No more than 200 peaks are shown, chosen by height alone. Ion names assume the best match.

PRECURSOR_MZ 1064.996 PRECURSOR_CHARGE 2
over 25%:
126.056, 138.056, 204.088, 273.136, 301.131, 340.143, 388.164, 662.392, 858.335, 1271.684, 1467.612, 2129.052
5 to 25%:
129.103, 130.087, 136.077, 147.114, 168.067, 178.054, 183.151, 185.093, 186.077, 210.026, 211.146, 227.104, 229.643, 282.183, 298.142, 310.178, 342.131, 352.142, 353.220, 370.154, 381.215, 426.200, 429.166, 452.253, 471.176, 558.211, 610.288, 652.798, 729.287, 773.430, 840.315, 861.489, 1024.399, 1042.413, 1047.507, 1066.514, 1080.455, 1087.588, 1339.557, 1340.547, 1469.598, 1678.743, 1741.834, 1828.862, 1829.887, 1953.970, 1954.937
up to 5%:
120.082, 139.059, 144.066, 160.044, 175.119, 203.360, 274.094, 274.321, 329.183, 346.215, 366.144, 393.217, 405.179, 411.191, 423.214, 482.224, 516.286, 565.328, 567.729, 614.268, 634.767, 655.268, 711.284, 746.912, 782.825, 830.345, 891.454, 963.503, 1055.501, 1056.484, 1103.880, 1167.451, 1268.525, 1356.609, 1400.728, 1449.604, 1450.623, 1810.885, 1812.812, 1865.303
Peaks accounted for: y1 +K = 147.114 | y2 +Y = 310.178 | y3 +A = 381.215 | y4 +A = 452.253 | y5 +I = 565.328 | y6 +P = 662.392 | y8 +AQ = 861.489 | y10 +PE = 1087.588 | y12 +PS = 1271.684 | y13 +E = 1400.728 | y16 +PED = 1741.834 | y17 +S = 1828.862 | b2 +HY = 301.131 | b3 +S = 388.164 | b5 +PE = 614.268 | b6 +D = 729.287 | b7 +E = 858.335 | b9 +PS = 1042.413 | b11 +PE = 1268.525 | b11++ = 634.767 | b12 +A = 1339.557 | b13 +Q = 1467.612 | b14++ +P = 782.825 | y1-H2O = 129.103 | y1-NH3 = 130.087 | y7-NH3 = 773.430 | y17-H2O = 1810.885 | b3-H2O = 370.154 | b6-H2O = 711.284 | b7-H2O = 840.315 | b9-H2O = 1024.399 | b13-H2O = 1449.604 | a2 = 273.136 | parent-NH3++ = 1056.484 | int PI-CO = 183.151 | int SP = 185.093 | int PI = 211.146 | int PE = 227.104 | int PIA = 282.183 | int PEA = 298.142 | int PED = 342.131 | int PIAA = 353.220 | int EPSP = 411.191 | int PEAQ = 426.200 | int SPED = 429.166 | int PEDE = 471.176 | int PSPEA = 482.224 | int PIAAY = 516.286 | int PSPEAQ = 610.288 | imm Y = 136.077
Rank 1: HYSPEDEPSPEAQPIAAYK
Confidence in the match: confident
Lower-ranked matches: none
PTMs: none
Monoisotopic mass: 2127.9749 Da
Explained intensity: 61%
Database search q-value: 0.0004
Protein match: Uncharacterized protein FLJ45252 (Q6ZSR9)
Taxon: Homo sapiens
Precursor neutral mass: 2127.977 Da

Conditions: Origin (species): Homo sapiens. Digestion: trypsin. The mass spectrometer was Q Exactive. Fragments with a clear isotope pattern were recalculated as singly charged ions.